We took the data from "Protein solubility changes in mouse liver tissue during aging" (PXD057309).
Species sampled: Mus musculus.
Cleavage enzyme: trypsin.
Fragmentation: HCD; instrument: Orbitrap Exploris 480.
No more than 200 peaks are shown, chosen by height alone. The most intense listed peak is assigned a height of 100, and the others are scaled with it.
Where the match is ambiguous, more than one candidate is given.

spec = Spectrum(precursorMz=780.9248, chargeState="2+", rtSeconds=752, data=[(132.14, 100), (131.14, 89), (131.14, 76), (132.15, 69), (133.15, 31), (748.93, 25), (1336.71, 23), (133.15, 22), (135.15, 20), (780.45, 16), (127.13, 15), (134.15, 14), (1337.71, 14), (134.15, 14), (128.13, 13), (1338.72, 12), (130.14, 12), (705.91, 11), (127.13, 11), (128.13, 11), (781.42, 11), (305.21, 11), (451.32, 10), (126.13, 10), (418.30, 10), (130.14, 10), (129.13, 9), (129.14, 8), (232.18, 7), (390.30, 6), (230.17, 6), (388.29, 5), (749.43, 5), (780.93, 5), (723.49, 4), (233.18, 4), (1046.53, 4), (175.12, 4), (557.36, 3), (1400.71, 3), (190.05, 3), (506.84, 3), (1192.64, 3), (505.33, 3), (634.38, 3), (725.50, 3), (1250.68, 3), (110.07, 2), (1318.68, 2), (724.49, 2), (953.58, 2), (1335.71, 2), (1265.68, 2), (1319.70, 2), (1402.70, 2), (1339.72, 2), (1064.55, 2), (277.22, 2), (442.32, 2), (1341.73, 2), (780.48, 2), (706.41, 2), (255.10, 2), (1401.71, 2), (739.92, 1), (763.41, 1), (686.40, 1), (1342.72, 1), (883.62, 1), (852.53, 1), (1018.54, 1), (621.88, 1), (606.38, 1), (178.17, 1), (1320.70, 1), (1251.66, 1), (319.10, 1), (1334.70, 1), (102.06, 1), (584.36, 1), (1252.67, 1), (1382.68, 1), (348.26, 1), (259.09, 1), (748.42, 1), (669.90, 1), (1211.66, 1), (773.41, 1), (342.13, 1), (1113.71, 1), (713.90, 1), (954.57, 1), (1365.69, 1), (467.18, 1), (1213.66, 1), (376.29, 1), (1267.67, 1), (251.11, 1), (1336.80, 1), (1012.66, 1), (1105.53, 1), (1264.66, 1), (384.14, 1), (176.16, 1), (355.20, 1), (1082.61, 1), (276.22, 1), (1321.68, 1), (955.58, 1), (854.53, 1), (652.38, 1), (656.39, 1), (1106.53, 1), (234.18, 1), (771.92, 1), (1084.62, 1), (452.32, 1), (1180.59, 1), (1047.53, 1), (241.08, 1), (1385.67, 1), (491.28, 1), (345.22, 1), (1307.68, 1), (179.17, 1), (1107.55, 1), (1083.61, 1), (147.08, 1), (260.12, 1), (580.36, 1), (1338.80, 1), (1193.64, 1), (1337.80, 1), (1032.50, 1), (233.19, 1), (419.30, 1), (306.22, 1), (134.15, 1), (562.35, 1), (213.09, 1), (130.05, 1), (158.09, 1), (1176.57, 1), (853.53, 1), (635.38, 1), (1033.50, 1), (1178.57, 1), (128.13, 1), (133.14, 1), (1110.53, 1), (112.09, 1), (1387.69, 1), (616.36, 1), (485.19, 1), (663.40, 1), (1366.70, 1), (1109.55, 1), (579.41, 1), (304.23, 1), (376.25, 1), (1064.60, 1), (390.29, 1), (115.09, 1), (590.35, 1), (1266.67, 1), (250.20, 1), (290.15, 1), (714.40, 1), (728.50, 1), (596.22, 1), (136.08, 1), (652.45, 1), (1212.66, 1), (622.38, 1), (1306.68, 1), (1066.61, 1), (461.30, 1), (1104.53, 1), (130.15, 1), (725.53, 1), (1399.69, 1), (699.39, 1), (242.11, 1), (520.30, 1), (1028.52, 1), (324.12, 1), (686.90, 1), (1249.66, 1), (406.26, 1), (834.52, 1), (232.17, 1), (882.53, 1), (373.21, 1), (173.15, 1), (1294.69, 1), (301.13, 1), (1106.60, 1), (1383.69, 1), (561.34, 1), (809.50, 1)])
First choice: (+42.01)-M(+15.99)EETEK(+304.21)K(+304.21)
How sure: 90%
Theoretical neutral mass: 1559.8362 Da
Precursor error: -0.7 ppm
Matched intensity: 70%
Bonds covered: 6 of 6
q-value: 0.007
Source protein: Solute carrier organic anion transporter family member 1A1 (Slco1a1, Q9QXZ6)
Position in protein: 1-7
Organism: Mus musculus
Observed mass: 1559.835 Da
Fragment ions: E immonium = 102.06, tag reporter = 126.13, tag reporter = 127.13, tag reporter = 127.13, tag reporter = 128.13, tag reporter = 128.13, tag reporter = 128.13, tag reporter = 129.13, tag reporter = 129.14, tag reporter = 130.14, tag reporter = 130.14, tag reporter = 131.14, tag reporter = 131.14, tag reporter = 132.14, tag reporter = 132.15, tag reporter = 133.14, tag reporter = 133.15, tag reporter = 133.15, tag reporter = 134.15, tag reporter = 134.15, tag reporter = 134.15, tag reporter = 135.15, b1 = 190.05, b2-64 = 255.10, intact tag = 305.21, intact tag+i = 306.22, b2 = 319.10, b3-64 = 384.14, y1 = 451.32, y1+i = 452.32, b4-64 = 485.19, y4^2 = 557.36, y5^2 = 621.88, y5^2+i = 622.38, y6^2 = 686.40, y6^2+i = 686.90, precursor-64^2 = 748.93, precursor-64^2+i = 749.43, precursor-18^2 = 771.92, precursor^2 = 780.93, y2 = 883.62, y3 = 1012.66, b6-64 = 1046.53, b6-64+i = 1047.53, b6 = 1110.53, y4 = 1113.71